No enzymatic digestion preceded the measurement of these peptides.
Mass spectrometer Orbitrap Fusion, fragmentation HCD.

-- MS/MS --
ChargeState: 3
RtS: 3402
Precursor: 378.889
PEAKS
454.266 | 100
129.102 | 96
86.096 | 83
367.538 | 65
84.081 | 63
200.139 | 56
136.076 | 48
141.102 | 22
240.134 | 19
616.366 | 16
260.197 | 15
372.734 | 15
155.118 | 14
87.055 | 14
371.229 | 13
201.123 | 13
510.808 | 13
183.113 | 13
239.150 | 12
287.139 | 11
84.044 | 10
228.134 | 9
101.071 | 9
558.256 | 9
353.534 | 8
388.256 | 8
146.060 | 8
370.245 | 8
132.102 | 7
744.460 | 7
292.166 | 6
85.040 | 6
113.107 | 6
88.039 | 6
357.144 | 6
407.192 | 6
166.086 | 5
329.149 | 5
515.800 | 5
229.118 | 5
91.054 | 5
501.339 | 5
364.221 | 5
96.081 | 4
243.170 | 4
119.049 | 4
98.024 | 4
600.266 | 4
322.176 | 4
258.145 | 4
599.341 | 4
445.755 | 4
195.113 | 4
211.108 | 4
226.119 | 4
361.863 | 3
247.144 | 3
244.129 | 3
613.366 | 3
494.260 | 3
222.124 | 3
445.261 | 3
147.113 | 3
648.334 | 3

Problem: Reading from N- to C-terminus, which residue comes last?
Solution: L/I, that is, leucine or isoleucine.

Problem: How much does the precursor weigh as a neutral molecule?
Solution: Neutral mass: 1133.645 Da; formula: (m/z − 1.00728) × 3.

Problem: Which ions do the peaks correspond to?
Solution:
imm(Q-17) 84.044
imm(K-17) 84.081
imm(L/I) 86.096
a1 87.055
imm(D) 88.039
imm(Q) 101.071
y1 132.102
imm(Y) 136.076
a2 200.139
internal DL-28 201.123
b2-17 211.108
b2 228.134
internal DL 229.118
y2-17 243.170
internal KD 244.129
y2 260.197
internal YK 292.166
y6-17^2 364.221
y3-18 370.245
y3-17 371.229
y6^2 372.734
y3 388.256
internal YKD 407.192
y7-18^2 445.261
y7-17^2 445.755
y7^2 454.266
y4 501.339
y8^2 510.808
y5-17 599.341
y5 616.366
y6 744.460

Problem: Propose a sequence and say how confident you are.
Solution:
1. NIYKDLQKL (0.99)

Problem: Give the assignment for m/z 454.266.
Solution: m/z 454.266 represents y7^2, namely the last 7 residues (YKDLQKL), charge 2+.

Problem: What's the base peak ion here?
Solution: For m/z 454.266, the assignment is y7^2: the last 7 residues (YKDLQKL), charge 2+.